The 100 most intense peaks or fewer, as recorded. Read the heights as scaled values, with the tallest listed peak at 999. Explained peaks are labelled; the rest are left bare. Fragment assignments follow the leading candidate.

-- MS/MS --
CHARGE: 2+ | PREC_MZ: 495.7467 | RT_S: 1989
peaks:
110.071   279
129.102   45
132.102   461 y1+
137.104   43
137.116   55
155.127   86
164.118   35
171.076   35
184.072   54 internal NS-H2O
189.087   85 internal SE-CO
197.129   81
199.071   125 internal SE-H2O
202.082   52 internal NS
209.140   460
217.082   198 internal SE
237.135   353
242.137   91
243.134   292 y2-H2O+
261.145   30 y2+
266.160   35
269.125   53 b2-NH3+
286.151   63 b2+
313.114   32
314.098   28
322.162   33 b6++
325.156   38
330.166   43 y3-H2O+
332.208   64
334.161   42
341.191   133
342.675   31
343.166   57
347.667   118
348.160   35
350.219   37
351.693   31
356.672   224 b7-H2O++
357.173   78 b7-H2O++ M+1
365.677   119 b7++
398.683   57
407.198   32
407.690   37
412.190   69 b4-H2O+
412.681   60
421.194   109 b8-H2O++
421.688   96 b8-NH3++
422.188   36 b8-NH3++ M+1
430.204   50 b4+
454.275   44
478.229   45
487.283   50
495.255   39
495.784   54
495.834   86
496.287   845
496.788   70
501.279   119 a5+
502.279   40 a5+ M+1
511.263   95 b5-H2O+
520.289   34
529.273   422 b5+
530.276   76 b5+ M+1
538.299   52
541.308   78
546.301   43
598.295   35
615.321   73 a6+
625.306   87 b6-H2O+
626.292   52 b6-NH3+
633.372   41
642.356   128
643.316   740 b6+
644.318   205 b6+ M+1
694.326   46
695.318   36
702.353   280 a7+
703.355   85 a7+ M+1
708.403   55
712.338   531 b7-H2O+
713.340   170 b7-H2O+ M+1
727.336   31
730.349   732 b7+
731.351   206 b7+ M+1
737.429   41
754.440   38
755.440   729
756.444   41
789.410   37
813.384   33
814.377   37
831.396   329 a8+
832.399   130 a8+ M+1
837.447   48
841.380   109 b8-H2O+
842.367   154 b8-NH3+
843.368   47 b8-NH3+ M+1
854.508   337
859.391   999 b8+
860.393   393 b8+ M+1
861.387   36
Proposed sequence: ERSGVNSEL
Certainty: 99%
Chemical formula: C39H67N13O17
Theoretical neutral mass: 989.4778 Da
Bonds covered: 6 of 8
Protein: Protein DEK (DEK, P35659)
Taxon: Homo sapiens
Measured neutral mass: 989.479 Da

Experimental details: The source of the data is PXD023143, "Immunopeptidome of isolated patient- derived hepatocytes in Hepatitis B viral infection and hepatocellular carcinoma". This sample is of Homo sapiens origin. Sample conditions: extract: HLA-I bound peptides (immunoprecipitation). Take into account that no protease digestion was applied to these peptides. Instrument: Orbitrap Fusion Lumos; fragmentation: HCD.